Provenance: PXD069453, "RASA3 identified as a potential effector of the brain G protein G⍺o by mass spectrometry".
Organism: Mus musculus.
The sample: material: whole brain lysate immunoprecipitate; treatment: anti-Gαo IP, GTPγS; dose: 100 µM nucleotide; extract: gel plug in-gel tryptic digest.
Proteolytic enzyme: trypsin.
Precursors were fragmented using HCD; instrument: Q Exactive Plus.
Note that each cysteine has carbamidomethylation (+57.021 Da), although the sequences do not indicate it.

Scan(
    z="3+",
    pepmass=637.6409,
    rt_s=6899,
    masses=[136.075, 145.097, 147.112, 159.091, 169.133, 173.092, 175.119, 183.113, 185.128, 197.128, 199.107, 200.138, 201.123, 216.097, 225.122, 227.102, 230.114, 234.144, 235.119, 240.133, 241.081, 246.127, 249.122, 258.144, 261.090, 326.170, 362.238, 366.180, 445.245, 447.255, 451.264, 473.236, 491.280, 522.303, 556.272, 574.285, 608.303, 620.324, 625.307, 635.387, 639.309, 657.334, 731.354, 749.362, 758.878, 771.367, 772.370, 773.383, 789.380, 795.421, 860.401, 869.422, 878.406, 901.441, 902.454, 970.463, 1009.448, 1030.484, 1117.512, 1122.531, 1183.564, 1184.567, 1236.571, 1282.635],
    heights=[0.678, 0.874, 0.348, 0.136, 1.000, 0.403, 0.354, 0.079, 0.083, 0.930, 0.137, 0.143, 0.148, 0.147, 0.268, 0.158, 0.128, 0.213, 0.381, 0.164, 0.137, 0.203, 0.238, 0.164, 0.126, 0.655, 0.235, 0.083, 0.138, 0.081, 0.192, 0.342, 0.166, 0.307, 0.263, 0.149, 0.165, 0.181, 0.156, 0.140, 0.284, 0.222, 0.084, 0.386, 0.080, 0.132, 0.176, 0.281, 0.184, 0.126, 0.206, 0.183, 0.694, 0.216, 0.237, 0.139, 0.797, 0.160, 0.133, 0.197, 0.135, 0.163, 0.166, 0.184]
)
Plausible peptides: {"[Delta:H(2)C(2)]-VAEFTTNLMEEEEKSK": "90%"}
Precursor mass error: +1.5 ppm; Backbone bonds with an ion: 14 of 15; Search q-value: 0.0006; Protein: Myosin-9 (Myh9, Q8VDD5); Position in protein: 1001-1016; Protein's organism: Mus musculus; Observed mass: 1909.901 Da; Order not fixed by the main ion series: V1-A2
Ions assigned:
- 147.11: y1
- 169.13: a2
- 197.13: b2
- 216.10: internal-TN
- 234.14: y2
- 240.13: internal-EK-18
- 249.12: internal-FT
- 258.14: internal-EK
- 261.09: internal-ME
- 326.17: b3
- 362.24: y3
- 366.18: y6-18^2
- 445.25: a4
- 473.24: b4
- 491.28: y4
- 556.27: b5-18
- 574.29: b5
- 620.32: y5
- 731.35: y6-18
- 749.36: y6
- 771.37: b7-18
- 789.38: b7
- 860.40: y7-18
- 878.41: y7
- 902.45: b8
- 1009.45: y8
- 1122.53: y9
- 1236.57: y10